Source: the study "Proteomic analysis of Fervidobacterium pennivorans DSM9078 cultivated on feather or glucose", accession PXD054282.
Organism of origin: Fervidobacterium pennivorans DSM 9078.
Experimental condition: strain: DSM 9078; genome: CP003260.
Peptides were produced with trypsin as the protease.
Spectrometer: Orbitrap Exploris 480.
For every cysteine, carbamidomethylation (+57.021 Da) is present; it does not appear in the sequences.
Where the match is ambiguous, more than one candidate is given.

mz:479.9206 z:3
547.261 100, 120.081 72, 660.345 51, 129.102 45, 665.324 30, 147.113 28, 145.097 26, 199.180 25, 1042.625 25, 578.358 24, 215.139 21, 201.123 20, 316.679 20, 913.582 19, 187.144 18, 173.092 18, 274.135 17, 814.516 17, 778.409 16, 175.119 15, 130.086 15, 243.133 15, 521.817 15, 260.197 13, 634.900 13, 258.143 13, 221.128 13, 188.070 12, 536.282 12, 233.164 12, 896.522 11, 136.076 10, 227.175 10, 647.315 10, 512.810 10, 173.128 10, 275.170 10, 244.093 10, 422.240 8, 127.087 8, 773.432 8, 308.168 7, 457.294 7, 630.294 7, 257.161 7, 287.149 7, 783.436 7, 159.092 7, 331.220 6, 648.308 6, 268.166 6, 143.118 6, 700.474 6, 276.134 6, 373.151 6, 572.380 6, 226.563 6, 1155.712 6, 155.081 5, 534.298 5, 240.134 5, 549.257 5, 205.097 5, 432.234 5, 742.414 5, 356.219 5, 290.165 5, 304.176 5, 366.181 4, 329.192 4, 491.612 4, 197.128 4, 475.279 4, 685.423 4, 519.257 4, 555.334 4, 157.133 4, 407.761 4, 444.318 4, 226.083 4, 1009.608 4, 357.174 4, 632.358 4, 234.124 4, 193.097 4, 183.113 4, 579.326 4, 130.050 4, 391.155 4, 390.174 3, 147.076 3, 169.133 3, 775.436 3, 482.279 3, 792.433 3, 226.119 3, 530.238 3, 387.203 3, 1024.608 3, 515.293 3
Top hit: FRQDIIENFQK - 0.99
Modified residues: none | Elemental formula: C65H100N18O19 | Calculated mass: 1436.7412 Da | Explained intensity: 43% | Bond coverage: 9 of 10 | Source protein: CRISPR-associated protein, Cmr6 family (Ferpe_1532, H9UDK7) | Taxon: Fervidobacterium pennivorans | Measured neutral mass: 1436.740 Da
Marked peaks: imm. F (120.081), y1-H2O (129.102), y1-NH3 (130.086), y1 (147.113), y2-H2O (257.161), y2-NH3 (258.143), b4 2+ (274.135), y2 (275.170), b2-NH3 (287.149), b2 (304.176), IIE internal (356.219), QDI internal (357.174), NFQ internal (390.174), y3 (422.240), b3 (432.234), y4-NH3 (519.257), b4-NH3 (530.238), y4 (536.282), b4 (547.261), y5-H2O (647.315), b5 (660.345), y5 (665.324), b6 (773.432), y6 (778.409)